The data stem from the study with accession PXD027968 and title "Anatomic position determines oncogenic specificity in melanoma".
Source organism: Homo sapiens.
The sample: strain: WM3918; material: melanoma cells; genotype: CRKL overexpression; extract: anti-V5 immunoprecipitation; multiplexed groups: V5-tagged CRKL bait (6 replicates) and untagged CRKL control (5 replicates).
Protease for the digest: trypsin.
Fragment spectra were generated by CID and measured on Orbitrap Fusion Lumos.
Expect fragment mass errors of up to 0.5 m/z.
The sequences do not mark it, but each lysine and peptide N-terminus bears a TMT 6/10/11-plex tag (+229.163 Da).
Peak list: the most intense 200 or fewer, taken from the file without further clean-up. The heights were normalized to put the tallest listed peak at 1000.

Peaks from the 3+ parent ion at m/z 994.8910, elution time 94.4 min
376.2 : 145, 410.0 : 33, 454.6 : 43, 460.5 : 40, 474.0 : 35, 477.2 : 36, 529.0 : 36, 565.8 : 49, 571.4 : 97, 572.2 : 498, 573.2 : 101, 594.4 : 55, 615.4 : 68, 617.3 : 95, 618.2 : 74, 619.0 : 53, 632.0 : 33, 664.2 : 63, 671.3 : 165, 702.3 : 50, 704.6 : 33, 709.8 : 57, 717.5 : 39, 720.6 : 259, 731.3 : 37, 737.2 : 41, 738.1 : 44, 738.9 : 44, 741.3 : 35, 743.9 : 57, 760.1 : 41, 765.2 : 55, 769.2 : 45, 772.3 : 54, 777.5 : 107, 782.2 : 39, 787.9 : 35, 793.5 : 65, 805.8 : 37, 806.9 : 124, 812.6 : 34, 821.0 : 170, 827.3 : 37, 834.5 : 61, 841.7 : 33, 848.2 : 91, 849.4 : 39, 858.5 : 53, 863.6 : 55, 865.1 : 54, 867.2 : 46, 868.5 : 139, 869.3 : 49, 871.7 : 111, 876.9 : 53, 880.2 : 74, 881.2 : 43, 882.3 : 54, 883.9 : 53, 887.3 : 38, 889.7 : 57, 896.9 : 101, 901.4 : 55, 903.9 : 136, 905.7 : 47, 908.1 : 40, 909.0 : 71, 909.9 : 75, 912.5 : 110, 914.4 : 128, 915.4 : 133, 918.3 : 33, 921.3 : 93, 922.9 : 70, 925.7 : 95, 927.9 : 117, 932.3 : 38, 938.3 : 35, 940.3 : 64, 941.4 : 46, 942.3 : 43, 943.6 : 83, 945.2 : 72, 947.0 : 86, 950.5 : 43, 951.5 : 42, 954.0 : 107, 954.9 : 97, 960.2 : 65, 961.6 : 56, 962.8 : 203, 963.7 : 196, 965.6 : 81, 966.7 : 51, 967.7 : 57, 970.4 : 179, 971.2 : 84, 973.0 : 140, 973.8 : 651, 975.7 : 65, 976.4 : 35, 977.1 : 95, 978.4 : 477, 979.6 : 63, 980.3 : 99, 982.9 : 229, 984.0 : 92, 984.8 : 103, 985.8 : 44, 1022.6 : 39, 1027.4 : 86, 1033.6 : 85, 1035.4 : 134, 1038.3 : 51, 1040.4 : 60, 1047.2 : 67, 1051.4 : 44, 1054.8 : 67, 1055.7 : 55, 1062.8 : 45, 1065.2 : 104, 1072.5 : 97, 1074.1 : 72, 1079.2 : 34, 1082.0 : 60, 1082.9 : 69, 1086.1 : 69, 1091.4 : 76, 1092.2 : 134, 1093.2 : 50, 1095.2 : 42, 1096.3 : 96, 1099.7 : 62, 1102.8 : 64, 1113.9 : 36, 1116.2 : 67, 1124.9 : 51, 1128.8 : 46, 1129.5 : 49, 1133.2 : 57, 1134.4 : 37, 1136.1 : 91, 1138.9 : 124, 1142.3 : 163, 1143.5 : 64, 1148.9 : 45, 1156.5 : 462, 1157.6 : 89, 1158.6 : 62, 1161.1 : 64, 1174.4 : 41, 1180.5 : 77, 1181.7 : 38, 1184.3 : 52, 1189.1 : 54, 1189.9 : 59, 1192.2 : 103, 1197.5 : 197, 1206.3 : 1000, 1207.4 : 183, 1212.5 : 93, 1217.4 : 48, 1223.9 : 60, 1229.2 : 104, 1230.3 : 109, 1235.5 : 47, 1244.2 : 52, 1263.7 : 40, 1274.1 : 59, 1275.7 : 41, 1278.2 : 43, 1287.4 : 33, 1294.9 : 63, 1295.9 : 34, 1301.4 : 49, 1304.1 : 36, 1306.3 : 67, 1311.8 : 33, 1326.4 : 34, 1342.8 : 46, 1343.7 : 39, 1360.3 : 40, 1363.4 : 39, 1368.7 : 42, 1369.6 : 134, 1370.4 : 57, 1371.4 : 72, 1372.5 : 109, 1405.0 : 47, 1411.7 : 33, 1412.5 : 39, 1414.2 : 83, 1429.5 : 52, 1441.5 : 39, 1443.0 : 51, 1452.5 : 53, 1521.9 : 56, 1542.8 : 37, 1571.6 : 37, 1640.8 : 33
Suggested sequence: D(-18.01)KLDGNELDLSLSDLNEVPVK - very low; alternatively DKLD(-18.01)GNELDLSLSDLNEVPVK - very low; alternatively DKLDGNE(-18.01)LDLSLSDLNEVPVK - very low; alternatively DKLDGNELD(-18.01)LSLSDLNEVPVK - very low
The peaks do not settle the modification site.
Protein: Leucine-rich repeat-containing protein 59 (LRRC59, Q96AG4); Residues: 13-33; Protein's organism: Homo sapiens
Ions assigned (first sequence):
376.2,y1
572.2,y3
671.3,y4
914.4,y6
1542.8,y12
1212.5,b7
777.5,b10^2
821.0,b11^2
921.3,b13^2
978.4,b14^2
1092.2,b16^2
1156.5,b17^2
1206.3,b18^2
868.5,b12-H2O^2
573.2,y3 iso1